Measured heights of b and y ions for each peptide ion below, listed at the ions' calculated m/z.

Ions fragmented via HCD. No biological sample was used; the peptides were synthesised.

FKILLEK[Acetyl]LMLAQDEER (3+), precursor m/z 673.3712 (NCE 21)
175.12  5 "y1"
276.17  5 "b2"
374.17  19 "y6^2+"
430.71  21 "y7^2+"
433.20  7 "y3"
457.79  9 "b7^2+"
496.23  18 "y8^2+"
514.33  35 "b8^2+"
548.23  29 "y4"
579.85  43 "b9^2+"
636.39  30 "b10^2+"
637.82  8 "y10^2+"
671.91  17 "b11^2+"
676.29  62 "y5"
735.94  7 "b12^2+"
747.33  100 "y6"
793.45  7 "b13^2+"
860.41  63 "y7"
914.57  28 "b7"
1027.66  32 "b8"
1104.54  7 "y9"
1158.70  33 "b9"

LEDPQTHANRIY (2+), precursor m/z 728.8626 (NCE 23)
243.13  4 "b2"
358.16  6 "b3"
451.27  3 "y3"
550.29  100 "y9^2+"
565.31  7 "y4"
581.78  15 "b10^2+"
583.27  2 "b5"
607.80  47 "y10^2+"
636.35  11 "y5"
638.33  36 "b11^2+"
672.32  6 "y11^2+"
684.32  5 "b6"
773.41  13 "y6"
821.38  5 "b7"
874.45  11 "y7"
892.42  5 "b8"
1002.51  2 "y8"
1006.46  2 "b9"
1099.56  11 "y9"
1214.59  6 "y10"

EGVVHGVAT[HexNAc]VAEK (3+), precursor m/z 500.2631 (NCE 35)
147.11  100 "y1"
187.07  41 "b2"
276.16  44 "y2"
286.14  66 "b3"
347.19  75 "y3"
385.21  3 "b4"
446.26  19 "y4"
522.27  27 "b5"
579.29  17 "b6"
678.36  19 "b7"
749.39  17 "b8"
750.39  4 "y5"